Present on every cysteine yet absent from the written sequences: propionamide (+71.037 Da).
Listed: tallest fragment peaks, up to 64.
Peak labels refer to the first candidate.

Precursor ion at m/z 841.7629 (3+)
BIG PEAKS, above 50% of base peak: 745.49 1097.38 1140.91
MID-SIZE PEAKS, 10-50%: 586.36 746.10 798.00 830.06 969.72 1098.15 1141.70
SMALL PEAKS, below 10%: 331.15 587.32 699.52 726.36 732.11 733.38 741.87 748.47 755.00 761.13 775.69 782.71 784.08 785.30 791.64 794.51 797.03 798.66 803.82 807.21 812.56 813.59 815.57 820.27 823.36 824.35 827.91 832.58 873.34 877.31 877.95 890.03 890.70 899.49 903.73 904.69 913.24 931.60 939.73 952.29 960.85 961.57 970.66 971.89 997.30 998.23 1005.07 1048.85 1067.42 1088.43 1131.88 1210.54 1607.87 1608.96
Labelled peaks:
586.36	y6
699.52	y7
812.56	y8
899.49	y9
733.38	y14++
784.08	y15++
890.03	y17++
939.73	y18++
1005.07	y19++
1048.85	y20++
1097.38	y21++
1140.91	y22++
331.15	b3
745.49	b7
913.24	b17++
969.72	b18++
794.51	y8-H2O
755.00	y22-H2O+++
798.00	y23-H2O+++
960.85	b18-H2O++
587.32	y6 isotope
813.59	y8 isotope
Potential peptides:
- NESPSMVVLTNSHDLSLLPPASSK, probability 0.99
Modified residues: none
Monoisotopic mass: 2522.2687 Da
Precursor mass error: -0.7 ppm
Intensity explained: 66%
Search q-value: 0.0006
Neutral mass: 2522.267 Da
Stretches of unproven order: N1-E2, V8-L9, N11-L15, P19-K24

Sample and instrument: Experimental condition: run type: fraction series; organism: Methanosaeta and Candidatus Velamenicoccus archaeovorus (enrichment culture); material: cells; medium: methanogenic medium with limonene as carbon source; fraction: gel slice 02. Proteins were cut into peptides with trypsin. Data were collected with CID fragmentation on LTQ Orbitrap Velos. Fragment tolerance: 0.5 m/z.